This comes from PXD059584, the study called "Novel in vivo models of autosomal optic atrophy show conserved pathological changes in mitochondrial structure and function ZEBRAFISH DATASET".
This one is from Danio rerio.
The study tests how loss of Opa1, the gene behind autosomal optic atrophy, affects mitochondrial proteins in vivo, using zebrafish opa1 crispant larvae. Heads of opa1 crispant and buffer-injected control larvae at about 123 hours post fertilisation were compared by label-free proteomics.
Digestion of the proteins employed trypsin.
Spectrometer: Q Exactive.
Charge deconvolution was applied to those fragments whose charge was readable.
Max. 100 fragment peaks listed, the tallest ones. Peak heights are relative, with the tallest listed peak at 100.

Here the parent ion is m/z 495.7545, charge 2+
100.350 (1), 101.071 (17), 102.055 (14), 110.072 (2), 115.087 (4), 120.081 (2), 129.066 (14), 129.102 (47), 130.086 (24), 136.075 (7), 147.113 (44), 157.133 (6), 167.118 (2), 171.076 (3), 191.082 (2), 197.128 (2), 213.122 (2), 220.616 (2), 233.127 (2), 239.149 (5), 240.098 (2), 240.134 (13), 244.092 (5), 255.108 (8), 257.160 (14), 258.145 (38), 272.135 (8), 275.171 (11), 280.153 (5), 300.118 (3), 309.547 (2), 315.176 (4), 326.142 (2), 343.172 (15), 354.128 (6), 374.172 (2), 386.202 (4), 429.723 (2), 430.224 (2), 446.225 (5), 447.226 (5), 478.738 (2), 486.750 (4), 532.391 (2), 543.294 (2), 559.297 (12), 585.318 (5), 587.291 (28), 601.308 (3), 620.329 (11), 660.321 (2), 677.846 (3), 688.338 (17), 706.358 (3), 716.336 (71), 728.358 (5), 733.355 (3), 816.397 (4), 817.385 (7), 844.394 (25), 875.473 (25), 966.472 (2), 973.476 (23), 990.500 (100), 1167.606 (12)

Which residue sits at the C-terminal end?
K = lysine.

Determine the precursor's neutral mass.
Computed: 989.494 Da. Method: (m/z − 1.00728) × 2.

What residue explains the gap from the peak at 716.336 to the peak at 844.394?
Measured gap 128.058 versus residue mass 128.059: a match to glutamine (Q).

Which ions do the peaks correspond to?
147.113 y1 +K, 275.171 y2 +Q, 875.473 y7, 272.135 b2 +DR, 343.172 b3 +A, 220.616 b4^2+ +P, 587.291 b5 +F, 716.336 b6 +E, 844.394 b7 +Q, 129.102 y1-18, 130.086 y1-17, 257.160 y2-18, 258.145 y2-17, 386.202 y3-18, 429.723 y7-17^2+, 255.108 b2-17, 326.142 b3-17, 315.176 a3, 559.297 a5, 688.338 a6, 816.397 a7, 486.750 p-18^2+, 990.500 p, 374.172 int PFE, 101.071 imm Q, 102.055 imm E, 120.081 imm F, 430.224 y7-17^2+ isotope

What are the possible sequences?
DRAPFEQK
ID confidence: secure
Other possibilities: none

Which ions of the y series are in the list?
y1, y2 and y7.

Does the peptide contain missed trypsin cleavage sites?
The chain stayed uncut after R2, which makes 1.

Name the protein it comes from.
High mobility group protein B2 (hmgb2b, Q66IB6), residues 142 to 149.